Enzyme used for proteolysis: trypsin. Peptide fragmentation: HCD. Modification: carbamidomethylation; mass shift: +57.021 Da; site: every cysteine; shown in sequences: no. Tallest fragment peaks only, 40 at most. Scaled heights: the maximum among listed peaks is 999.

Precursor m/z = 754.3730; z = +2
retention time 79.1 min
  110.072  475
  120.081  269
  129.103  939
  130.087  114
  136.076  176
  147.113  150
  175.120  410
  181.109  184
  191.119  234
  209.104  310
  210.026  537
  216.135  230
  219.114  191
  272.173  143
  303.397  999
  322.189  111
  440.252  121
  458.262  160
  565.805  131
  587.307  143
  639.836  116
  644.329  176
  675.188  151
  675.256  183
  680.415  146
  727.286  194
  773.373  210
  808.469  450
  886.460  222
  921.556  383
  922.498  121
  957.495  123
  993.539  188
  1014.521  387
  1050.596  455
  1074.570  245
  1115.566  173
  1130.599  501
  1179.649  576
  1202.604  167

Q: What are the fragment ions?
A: y1 +R at 175.120; y2 +F at 322.189; y4 +QH at 587.307; y5 +G at 644.329; y6 +E at 773.373; y7 +L at 886.460; y8 +A at 957.495; y9 +G at 1014.521; y10 +T at 1115.566; y11 +S at 1202.604; b2 +AF at 219.114; a2 at 191.119; imm H at 110.072; imm F at 120.081

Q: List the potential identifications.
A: AFSSTGALEGQHFR (confident)

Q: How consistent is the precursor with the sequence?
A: Theory gives m/z 754.3680; the error is then +6.6 ppm.

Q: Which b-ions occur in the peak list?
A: b2.